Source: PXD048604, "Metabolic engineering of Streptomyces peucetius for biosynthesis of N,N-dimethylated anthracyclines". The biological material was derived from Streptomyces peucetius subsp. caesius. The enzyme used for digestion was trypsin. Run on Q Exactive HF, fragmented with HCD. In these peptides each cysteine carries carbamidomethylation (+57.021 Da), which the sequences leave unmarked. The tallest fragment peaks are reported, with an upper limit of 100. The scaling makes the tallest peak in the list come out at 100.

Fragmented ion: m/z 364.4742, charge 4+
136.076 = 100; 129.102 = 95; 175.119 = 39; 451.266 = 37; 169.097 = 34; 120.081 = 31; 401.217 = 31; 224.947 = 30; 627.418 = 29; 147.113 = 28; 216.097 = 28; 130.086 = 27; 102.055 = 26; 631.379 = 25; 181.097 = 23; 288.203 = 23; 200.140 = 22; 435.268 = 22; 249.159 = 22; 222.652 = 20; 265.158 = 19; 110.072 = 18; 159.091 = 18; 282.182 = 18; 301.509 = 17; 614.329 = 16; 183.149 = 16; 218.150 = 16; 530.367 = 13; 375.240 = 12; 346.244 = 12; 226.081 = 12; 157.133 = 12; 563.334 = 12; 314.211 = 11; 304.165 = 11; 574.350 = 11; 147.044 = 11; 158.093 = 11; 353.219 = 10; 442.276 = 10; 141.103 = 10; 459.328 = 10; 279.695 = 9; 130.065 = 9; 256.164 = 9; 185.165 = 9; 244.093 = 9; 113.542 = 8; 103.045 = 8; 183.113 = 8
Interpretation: VKFPINEPAIAKK
Est. probability: 0.50
Could also be: VKFPINEPALAKK (0.50)
Leucine and isoleucine cannot be told apart here.
Neutral mass: 1453.868 Da
Matched peaks (first sequence):
- y1-H2O, 129.102
- F immonium, 120.081
- y6, 627.418
- y1, 147.113
- y1-NH3, 130.086
- E immonium, 102.055
- y5, 530.367
- b3, 375.240
- y3, 346.244
- y6++, 314.211
- y4, 459.328